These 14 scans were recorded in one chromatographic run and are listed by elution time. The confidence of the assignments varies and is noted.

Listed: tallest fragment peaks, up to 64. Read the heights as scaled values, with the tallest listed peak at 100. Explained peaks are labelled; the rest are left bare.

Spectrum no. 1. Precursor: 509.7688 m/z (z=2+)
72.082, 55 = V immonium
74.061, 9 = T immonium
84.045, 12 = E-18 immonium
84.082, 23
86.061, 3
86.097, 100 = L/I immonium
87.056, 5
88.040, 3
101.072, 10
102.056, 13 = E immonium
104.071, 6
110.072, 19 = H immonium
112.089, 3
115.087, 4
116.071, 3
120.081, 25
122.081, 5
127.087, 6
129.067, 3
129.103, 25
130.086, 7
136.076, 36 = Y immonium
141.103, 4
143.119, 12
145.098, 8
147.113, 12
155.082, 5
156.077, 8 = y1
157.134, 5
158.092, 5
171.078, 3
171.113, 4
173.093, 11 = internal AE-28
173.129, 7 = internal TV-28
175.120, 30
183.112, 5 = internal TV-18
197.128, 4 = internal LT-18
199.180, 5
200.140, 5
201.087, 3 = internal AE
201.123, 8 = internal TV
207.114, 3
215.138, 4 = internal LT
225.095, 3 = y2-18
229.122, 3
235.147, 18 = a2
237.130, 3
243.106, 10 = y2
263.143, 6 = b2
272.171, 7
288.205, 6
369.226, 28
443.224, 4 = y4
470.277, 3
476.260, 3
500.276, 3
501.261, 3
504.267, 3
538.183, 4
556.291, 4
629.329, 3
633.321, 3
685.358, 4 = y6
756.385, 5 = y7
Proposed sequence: VYAELTVSH - tentative, 40%; alternatively other - tentative, 60%

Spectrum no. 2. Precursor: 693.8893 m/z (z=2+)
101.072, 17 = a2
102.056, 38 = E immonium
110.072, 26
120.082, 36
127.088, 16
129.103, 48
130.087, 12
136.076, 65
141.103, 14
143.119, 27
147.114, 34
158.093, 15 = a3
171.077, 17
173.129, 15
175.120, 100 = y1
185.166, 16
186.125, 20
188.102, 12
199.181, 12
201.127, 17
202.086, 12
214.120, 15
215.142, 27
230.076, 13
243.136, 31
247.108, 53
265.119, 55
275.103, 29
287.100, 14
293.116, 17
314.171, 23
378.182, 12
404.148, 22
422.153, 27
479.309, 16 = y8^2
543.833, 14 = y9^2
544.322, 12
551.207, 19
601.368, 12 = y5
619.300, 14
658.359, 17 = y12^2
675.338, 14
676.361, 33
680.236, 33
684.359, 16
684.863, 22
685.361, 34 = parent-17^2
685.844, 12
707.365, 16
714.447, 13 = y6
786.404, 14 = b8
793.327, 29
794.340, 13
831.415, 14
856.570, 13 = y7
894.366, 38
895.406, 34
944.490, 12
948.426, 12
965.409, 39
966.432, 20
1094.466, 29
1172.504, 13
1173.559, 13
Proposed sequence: AGGDETK[Methyl]LLVVDR - fairly confident, 90%
Formula: C59H103N17O21 | Error: +9.1 ppm | Share of listed intensity explained: 20% | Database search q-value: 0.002

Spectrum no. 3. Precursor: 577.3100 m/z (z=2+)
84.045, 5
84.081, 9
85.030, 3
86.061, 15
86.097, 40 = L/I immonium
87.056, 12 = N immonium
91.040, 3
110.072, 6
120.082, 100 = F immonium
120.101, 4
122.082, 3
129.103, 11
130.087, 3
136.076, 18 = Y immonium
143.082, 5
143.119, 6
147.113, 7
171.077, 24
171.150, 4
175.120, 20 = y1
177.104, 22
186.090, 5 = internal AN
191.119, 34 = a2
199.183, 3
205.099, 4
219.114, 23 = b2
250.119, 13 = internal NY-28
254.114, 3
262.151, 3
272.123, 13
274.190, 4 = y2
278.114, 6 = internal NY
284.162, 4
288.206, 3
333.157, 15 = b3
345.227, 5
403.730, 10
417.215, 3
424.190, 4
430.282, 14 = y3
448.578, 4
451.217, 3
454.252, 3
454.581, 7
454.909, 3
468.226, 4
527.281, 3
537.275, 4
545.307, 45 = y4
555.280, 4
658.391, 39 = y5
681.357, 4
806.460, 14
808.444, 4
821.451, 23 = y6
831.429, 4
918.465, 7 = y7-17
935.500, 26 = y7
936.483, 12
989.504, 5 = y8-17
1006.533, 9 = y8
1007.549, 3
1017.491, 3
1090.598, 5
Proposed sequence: FANYIDK[Formyl]VR - fairly confident, 90%
Formula: C53H80N14O15 | Error: +11.0 ppm | Share of listed intensity explained: 63% | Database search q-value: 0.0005

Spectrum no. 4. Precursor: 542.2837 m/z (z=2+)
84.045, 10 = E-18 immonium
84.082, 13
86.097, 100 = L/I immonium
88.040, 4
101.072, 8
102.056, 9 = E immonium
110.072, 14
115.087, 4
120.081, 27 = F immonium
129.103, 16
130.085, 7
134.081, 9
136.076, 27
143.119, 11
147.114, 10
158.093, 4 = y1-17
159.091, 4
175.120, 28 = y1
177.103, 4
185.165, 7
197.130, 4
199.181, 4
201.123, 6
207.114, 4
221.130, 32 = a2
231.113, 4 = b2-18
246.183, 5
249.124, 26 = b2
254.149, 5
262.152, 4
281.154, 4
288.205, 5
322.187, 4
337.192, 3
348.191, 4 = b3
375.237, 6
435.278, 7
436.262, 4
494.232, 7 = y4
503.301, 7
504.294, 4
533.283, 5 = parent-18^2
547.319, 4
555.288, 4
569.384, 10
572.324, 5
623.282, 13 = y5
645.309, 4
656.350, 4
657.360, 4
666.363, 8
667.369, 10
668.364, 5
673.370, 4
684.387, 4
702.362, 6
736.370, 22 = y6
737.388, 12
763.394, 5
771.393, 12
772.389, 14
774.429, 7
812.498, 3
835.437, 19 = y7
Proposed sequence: TFVLEVM[Dioxidation]GR - fairly confident, 85%; alternatively other - doubtful, 15%
Formula: C47H78N12O15S | Error: +9.1 ppm | Share of listed intensity explained: 48% | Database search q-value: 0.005

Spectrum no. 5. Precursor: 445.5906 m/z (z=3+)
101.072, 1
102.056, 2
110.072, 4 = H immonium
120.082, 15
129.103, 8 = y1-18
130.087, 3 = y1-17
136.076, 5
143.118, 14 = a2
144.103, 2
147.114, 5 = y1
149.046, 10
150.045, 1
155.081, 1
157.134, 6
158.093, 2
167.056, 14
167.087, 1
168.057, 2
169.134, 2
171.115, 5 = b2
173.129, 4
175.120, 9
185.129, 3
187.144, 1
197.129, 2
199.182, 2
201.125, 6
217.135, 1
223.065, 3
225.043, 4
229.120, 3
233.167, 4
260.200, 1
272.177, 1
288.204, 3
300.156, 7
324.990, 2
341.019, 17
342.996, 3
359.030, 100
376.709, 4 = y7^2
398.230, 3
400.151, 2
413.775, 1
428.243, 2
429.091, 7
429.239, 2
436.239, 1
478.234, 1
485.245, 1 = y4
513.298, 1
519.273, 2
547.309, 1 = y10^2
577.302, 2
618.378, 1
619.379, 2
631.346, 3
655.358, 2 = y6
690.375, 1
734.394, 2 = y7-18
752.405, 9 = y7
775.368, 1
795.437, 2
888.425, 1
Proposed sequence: AVAIDLPGLGH[Carbamidomethyl]SK - tentative, 40%; alternatively other - tentative, 60%

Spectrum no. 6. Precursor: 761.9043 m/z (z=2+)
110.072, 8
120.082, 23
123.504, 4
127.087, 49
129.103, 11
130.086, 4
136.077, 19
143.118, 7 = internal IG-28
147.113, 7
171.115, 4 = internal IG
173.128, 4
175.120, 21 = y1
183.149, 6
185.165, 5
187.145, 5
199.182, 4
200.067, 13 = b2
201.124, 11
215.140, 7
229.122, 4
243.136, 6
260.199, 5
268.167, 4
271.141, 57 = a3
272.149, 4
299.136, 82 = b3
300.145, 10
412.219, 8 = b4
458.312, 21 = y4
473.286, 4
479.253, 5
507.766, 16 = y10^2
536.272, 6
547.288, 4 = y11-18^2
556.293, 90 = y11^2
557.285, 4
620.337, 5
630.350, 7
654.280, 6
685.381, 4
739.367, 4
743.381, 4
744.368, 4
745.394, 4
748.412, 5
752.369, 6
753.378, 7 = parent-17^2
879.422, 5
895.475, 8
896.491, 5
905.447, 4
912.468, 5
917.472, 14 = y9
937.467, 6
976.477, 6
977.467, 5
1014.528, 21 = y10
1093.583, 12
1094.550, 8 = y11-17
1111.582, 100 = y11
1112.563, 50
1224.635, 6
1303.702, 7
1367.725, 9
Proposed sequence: [Formyl]-GNVLPPGTEGDIGIR - fairly confident, 85%; alternatively other - doubtful, 15%
Formula: C65H107N19O23 | Error: +10.1 ppm | Share of listed intensity explained: 55% | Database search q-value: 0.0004

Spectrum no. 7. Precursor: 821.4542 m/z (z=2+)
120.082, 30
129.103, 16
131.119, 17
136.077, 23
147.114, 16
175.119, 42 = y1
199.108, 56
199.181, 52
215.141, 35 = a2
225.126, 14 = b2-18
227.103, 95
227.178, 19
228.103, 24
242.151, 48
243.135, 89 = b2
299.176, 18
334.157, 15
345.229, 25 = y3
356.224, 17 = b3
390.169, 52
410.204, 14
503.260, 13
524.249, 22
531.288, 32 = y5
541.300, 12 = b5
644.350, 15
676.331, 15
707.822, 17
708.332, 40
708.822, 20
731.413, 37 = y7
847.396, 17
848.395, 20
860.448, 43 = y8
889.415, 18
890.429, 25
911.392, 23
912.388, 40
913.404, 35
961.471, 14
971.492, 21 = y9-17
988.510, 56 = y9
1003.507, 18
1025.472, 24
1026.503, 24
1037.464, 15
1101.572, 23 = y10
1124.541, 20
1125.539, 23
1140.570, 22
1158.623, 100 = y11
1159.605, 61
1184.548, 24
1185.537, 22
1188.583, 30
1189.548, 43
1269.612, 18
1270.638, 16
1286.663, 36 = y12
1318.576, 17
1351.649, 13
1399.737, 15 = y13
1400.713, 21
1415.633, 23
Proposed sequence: LQ[Deamidated]IQGLQESLGEGIR - fairly confident, 90%
Formula: C70H120N20O25 | Error: +12.5 ppm | Share of listed intensity explained: 32% | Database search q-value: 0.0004

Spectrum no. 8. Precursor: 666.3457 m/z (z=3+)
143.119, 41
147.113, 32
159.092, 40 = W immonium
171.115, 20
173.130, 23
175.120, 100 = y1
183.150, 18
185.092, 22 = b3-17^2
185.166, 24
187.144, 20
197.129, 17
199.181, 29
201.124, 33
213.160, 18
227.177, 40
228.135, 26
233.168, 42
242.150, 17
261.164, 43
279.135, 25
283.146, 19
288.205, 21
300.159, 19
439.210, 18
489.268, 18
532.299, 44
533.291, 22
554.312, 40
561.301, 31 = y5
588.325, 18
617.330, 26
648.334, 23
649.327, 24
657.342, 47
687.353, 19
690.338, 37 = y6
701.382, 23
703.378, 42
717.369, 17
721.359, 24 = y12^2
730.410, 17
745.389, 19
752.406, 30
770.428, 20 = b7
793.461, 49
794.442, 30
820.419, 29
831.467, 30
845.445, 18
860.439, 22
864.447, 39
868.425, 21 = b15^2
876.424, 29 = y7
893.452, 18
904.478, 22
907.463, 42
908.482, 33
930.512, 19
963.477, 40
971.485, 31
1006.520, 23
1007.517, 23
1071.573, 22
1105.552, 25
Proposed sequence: NEK[Methyl]GLLTYTSWEDALSR - doubtful, 30%; alternatively NE[Methyl]KGLLTYTSWEDALSR - doubtful, 10%; alternatively other - tentative, 60%

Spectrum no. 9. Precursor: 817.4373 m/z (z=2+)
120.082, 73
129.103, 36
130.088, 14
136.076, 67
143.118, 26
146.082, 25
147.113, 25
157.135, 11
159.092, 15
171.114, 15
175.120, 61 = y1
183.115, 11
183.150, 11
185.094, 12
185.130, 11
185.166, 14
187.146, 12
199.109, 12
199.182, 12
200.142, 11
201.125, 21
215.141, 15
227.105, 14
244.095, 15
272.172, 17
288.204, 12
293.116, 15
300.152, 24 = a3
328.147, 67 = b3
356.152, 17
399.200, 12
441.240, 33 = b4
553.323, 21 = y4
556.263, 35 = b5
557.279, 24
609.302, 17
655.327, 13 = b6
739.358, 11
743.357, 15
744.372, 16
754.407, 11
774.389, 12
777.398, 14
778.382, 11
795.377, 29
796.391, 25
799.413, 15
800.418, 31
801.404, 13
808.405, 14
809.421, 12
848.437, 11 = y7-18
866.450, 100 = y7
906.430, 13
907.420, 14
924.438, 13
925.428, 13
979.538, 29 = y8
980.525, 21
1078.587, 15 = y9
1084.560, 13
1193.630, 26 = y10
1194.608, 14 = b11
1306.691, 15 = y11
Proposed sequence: [Formyl]-EAVLDVIPTDIHQR - fairly confident, 90%
Formula: C71H116N20O24 | Error: +7.9 ppm | Share of listed intensity explained: 34% | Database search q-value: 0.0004

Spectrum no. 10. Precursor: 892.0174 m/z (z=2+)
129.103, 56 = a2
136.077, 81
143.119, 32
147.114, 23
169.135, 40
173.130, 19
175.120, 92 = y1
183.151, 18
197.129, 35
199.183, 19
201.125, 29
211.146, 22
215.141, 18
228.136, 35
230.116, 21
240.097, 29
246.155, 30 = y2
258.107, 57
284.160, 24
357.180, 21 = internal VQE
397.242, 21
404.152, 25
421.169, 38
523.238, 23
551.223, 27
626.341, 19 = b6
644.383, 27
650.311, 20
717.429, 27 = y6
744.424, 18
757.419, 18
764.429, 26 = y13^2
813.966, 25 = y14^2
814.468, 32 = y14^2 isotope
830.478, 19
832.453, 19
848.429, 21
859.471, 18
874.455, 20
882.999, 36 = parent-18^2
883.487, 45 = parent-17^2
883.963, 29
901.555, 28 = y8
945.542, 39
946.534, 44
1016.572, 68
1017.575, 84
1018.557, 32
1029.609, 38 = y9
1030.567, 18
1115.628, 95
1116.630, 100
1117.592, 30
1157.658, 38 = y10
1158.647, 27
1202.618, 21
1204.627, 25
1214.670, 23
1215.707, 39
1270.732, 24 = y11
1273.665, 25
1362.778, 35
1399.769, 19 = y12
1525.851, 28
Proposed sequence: GVVQELQQAISK[Methyl]LEAR - leaning, 65%; alternatively GVVQELQQAISKLE[Methyl]AR - doubtful, 20%; alternatively other - doubtful, 15%

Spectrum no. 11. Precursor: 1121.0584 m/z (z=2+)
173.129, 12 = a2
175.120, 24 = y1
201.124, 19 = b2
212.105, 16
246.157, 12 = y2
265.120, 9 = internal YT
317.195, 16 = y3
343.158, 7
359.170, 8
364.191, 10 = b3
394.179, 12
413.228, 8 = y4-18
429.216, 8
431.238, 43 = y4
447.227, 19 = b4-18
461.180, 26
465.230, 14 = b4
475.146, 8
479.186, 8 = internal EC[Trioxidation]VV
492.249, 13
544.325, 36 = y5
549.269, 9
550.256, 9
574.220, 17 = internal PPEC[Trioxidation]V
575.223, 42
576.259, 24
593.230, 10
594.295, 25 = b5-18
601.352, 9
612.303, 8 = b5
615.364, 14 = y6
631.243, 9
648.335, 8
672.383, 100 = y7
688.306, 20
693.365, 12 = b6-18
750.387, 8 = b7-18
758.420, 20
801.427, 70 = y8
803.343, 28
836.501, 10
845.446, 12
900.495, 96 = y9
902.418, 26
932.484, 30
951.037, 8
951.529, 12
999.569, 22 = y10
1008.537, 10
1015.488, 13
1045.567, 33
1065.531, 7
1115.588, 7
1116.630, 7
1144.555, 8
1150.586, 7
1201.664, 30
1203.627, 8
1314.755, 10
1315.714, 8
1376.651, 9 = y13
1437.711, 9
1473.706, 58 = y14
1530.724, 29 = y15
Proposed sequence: TVYTFVGPPEC[Trioxidation]VVEGALNAAR - fairly confident, 85%; alternatively other - doubtful, 15%
Formula: C98H153N25O33S | Error: +10.7 ppm | Share of listed intensity explained: 56% | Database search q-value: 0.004

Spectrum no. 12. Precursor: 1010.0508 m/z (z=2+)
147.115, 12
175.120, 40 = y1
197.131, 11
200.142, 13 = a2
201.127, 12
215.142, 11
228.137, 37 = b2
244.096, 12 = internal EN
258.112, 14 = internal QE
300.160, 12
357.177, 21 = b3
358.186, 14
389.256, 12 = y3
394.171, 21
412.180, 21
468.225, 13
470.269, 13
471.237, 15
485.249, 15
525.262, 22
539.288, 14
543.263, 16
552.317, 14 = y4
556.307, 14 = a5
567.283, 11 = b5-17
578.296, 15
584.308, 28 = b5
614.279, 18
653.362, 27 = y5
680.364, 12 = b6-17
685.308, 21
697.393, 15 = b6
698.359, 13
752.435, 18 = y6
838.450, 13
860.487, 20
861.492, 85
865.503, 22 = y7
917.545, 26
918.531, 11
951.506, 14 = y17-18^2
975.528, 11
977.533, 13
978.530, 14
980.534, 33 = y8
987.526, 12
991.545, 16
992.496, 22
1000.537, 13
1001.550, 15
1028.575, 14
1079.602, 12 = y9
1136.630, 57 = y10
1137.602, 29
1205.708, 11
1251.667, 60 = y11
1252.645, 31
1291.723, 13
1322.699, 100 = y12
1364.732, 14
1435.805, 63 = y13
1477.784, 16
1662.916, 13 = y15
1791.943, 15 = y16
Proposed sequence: VQENLLAN[Deamidated]GVDLVTYITR - confident, 99%
Formula: C89H147N23O30 | Error: +9.2 ppm | Share of listed intensity explained: 49% | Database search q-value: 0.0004

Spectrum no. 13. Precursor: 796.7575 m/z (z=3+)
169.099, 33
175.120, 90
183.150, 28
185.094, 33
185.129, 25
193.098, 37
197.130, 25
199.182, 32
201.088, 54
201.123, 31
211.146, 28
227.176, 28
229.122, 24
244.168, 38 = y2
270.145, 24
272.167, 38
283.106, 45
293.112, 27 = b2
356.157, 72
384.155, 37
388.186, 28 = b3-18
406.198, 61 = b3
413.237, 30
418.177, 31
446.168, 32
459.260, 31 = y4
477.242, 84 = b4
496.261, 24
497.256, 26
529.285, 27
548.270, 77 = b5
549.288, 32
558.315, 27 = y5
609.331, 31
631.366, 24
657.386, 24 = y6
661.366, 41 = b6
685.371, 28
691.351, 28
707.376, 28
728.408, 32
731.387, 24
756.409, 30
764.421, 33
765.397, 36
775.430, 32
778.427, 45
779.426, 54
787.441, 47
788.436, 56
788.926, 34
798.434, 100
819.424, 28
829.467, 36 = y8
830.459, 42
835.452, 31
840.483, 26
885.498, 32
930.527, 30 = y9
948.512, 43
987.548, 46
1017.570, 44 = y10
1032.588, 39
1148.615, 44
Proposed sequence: [Formyl]-YTIAALLSPYSYSTTAVVTNPK - fairly confident, 90%
Formula: C110H170N24O35 | Error: +10.3 ppm | Share of listed intensity explained: 23% | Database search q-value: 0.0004

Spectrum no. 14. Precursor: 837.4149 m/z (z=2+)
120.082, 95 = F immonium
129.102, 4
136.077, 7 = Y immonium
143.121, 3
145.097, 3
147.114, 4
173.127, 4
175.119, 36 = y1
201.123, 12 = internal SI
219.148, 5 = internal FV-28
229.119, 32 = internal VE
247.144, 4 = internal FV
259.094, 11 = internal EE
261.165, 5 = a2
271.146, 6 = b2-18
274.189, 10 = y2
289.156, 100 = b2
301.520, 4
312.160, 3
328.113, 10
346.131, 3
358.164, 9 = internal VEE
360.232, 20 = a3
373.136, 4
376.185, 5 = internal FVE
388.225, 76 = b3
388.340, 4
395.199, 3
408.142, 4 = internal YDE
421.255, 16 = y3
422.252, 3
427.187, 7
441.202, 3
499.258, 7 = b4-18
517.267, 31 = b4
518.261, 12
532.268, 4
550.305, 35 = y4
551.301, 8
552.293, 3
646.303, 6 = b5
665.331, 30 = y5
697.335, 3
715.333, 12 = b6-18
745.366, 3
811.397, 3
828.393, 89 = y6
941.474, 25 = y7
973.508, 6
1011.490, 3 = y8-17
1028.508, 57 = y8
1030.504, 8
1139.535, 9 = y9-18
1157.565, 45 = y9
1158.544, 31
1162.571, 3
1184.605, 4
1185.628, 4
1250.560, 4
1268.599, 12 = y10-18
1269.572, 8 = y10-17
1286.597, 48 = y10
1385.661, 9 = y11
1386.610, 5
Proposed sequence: [Formyl]-IFVEESIYDEFVR - fairly confident, 85%; alternatively other - doubtful, 15%
Formula: C78H112N16O25 | Error: +10.0 ppm | Share of listed intensity explained: 84% | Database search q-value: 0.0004

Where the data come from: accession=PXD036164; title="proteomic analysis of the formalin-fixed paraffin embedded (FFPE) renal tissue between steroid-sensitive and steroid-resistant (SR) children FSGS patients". The sample was taken from Homo sapiens. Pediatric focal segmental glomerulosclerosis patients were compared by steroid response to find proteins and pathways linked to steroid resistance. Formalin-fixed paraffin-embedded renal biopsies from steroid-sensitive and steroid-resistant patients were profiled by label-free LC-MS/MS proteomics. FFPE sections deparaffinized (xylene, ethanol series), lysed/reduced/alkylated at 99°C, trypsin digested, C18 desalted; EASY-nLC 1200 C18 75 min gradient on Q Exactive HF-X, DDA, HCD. Sample details: material: kidney biopsy, formalin-fixed paraffin-embedded; clinical group: focal segmental glomerulosclerosis (children). The sample was digested using trypsin. The experiment used HCD for fragmentation.